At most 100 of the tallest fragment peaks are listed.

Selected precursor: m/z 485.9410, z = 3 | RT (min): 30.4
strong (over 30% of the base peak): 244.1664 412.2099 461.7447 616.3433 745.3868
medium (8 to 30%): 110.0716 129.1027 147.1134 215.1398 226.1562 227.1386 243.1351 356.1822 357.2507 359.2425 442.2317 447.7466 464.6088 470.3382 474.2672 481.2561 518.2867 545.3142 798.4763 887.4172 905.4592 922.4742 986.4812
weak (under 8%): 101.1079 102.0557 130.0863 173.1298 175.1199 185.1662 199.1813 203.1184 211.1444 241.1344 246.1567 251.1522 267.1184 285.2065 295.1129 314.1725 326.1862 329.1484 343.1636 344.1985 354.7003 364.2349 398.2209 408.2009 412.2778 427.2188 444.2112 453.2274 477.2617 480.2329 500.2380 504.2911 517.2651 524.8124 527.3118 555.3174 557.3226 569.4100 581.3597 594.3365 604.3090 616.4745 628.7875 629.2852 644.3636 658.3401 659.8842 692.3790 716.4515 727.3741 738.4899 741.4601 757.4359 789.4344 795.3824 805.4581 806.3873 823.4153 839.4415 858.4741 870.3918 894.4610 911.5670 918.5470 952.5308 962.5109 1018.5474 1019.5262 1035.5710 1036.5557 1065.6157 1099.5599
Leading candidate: M[+15.9949]FLHLGGDVIIPK
Match probability: 0.99
PTMs: oxidation on M1
Monoisotopic mass: 1454.7956 Da
Error: +3.9 ppm
Intensity explained: 44%
Backbone bonds with an ion: 10 of 12
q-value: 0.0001
Protein: DUF370 domain-containing protein (SAMN02745219_00790, A0A1M6D1N4)
Precursor neutral mass: 1454.801 Da
Stretches of unproven order: M1-F2, G7-D8
Identified fragments: 101.11 -> imm K; 110.07 -> imm H; 129.10 -> y1-18; 130.09 -> y1-17; 147.11 -> y1; 226.16 -> y2-18; 227.14 -> y2-17; 244.17 -> y2; 267.12 -> a2; 285.21 -> y5^2; 295.11 -> b2; 329.15 -> int. GGDV; 343.16 -> int. LGGD; 344.20 -> b3-64; 357.25 -> y3; 364.23 -> int. LHL; 398.22 -> int. FLH; 408.20 -> b3; 444.21 -> b8^2; 464.61 -> parent-64^3; 470.34 -> y4; 481.26 -> b4-64; 524.81 -> y10^2; 569.41 -> y5; 581.36 -> y11^2; 658.34 -> b5; 741.46 -> y7; 798.48 -> y8; 823.42 -> b8-64; 887.42 -> b8; 911.57 -> y9; 986.48 -> b9; 1035.57 -> b10-64; 1099.56 -> b10

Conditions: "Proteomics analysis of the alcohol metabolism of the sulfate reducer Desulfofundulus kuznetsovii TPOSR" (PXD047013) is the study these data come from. Sample species: Desulfofundulus sp. TPOSR. The sample: strain: TPOSR (DSM 110707); genome: GCF_011393055.1; material: cells; treatment: lactate (20 mM) as electron donor; time: mid-exponential phase. Proteins were proteolysed with trypsin. Spectra were acquired by HCD fragmentation; the instrument was Orbitrap Exploris 480.